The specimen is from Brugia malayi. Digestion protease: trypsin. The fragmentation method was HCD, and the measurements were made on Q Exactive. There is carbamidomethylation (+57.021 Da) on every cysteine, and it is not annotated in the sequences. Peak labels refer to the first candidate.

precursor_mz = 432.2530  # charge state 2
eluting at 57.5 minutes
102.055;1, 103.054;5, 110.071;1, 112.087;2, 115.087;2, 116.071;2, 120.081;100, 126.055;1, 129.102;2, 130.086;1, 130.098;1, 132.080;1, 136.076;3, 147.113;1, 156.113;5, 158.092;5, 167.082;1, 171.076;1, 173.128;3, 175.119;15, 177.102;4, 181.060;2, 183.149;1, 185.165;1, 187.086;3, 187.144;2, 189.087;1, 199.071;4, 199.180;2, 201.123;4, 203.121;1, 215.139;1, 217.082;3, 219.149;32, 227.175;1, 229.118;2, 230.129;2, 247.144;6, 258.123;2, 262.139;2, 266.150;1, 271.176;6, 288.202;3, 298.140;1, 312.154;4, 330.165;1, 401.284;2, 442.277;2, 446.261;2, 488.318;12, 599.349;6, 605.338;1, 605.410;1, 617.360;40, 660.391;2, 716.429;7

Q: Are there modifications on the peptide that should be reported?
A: Nope.

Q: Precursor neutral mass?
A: Mass (neutral) 862.491 Da, computed as (m/z − 1.00728) × 2.

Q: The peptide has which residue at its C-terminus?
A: It is arginine (R).

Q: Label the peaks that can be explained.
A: Imm-F = 120.081; y5 = 617.360; a2 = 219.149; y1 = 175.119; y4 = 488.318; y6 = 716.429; y2-NH3 = 271.176; b2 = 247.144; y5-H2O = 599.349; y1-NH3 = 158.092; int SL = 201.123; int ES-H2O = 199.071; int ESL-H2O = 312.154; int SL-CO = 173.128; y2 = 288.202; int ES = 217.082; int VE = 229.118; int LL-CO = 199.180; y3 = 401.284; Imm-R-NH3 = 112.087; int ES-CO = 189.087; int LL = 227.175; Imm-E = 102.055; int ESL = 330.165

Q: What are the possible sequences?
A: FVESLLR (high, 99%)

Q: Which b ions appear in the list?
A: b2.